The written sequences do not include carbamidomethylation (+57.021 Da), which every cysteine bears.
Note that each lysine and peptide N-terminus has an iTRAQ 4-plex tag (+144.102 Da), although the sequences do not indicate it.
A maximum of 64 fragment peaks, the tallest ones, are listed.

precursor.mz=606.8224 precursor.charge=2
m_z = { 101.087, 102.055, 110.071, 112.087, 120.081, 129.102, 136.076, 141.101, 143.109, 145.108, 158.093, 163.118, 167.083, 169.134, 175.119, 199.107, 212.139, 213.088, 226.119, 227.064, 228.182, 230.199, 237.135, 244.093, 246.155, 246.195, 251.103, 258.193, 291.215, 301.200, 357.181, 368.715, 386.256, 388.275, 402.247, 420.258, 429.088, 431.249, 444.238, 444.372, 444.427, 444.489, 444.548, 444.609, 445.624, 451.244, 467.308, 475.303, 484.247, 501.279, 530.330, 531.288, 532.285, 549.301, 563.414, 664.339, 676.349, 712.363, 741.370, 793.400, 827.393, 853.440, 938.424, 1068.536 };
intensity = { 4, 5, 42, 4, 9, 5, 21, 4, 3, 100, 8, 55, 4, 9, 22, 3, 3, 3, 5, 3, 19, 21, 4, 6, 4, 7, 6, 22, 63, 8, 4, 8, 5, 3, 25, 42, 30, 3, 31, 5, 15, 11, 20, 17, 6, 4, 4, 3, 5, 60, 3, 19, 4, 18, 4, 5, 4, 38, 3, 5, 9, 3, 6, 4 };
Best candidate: LQDYEEK
Reliability: 99%
Chemical formula: C48[13C]6H85N11[15N]2O18 | Monoisotopic mass: 1211.6278 Da | Share of listed intensity explained: 52% | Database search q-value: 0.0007 | Protein match: Ezrin (EZR, P15311) | Residues: 351-357
Assigned peaks: imm. E (102.055), imm. Y (136.076), cleaved tag (145.108), a1 (230.199), int QD (244.093), b1 (258.193), y1 (291.215), b2 (386.256), y2-H2O (402.247), y2 (420.258), b3 (501.279), y3-H2O (531.288), y3-H2O isotope (532.285), y3 (549.301), b4 (664.339), y4 (712.363), y5 (827.393), y6-NH3 (938.424)

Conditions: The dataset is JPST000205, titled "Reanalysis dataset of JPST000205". Sample origin: Homo sapiens. Conditions of this sample: strain: HCT116; material: cells; health: colorectal cancer; itraq mix: metastatic clone (116, 117) vs non-metastatic parent clone (114, 115). The peptides come from proteins digested with trypsin. Instrument | LTQ Orbitrap Velos.